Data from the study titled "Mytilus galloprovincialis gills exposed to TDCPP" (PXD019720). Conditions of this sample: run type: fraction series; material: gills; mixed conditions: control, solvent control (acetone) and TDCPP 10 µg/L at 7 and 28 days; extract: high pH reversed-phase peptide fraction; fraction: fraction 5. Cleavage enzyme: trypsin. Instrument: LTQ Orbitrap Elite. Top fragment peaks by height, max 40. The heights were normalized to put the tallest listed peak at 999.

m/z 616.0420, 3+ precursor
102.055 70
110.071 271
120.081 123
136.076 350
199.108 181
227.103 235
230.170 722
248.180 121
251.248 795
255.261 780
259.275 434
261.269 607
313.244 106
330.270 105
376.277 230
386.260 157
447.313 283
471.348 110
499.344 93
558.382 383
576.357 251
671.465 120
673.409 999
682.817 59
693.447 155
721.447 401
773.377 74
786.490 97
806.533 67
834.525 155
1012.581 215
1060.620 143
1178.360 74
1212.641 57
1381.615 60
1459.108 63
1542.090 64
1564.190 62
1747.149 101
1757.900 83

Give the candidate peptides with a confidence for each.
- YSIK(tmt)LPELPEAK(tmt) | 0.99

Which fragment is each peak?
ion	m/z
immonium E	102.055
immonium Y	136.076
tag ion	230.170
y1+	376.277
y2+	447.313
int SIK(tmt)	558.382
y3+	576.357
int SIK(tmt)L	671.465
y4+	673.409
a4+	693.447
b4+	721.447
y5+	786.490
a5+	806.533
b5+	834.525
y7+	1012.581
b7+	1060.620

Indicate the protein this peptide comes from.
TEPP protein (MGAL_10B057165, A0A8B6EWV8), residues 132 to 143 (not unique: other genes encoding it, 1).

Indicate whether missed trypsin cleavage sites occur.
missed=1; after K4.

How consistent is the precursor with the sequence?
We calculate m/z 616.0412, so the error is +1.3 ppm.

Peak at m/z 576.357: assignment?
What appears at m/z 576.357 is y3+, namely the last 3 residues (EAK), charge 1+.